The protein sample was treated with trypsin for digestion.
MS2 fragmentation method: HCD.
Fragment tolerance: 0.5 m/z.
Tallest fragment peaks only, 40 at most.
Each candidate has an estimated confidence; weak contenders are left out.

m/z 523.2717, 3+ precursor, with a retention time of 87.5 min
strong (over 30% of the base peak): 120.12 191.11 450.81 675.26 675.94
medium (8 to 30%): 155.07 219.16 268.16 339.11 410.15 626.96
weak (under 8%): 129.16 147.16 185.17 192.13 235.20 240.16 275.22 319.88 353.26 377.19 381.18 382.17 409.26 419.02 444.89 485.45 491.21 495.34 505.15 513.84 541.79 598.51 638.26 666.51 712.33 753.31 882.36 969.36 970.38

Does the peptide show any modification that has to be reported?
None.

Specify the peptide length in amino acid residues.
Length: 14 residues.

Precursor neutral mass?
(m/z − 1.00728) × 3 = 1566.793 Da.

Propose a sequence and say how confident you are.
AFPGIISEDFSEKK (confidence 0.99)

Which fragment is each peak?
120.12 imm(F) | 147.16 y1 | 191.11 a2 | 219.16 b2 | 275.22 y2 | 319.88 y5²⁺ | 377.19 y6²⁺ | 450.81 y12³⁺ | 485.45 y8²⁺ | 491.21 y4 | 541.79 y9²⁺ | 598.51 y10²⁺ | 626.96 y11²⁺ | 675.26 y12²⁺ | 753.31 y6 | 882.36 y7 | 969.36 y8 | 970.38 y8 isotope

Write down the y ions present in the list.
y1, y2, y4, y5, y6, y7, y8, y9, y10, y11 and y12.

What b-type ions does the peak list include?
b2.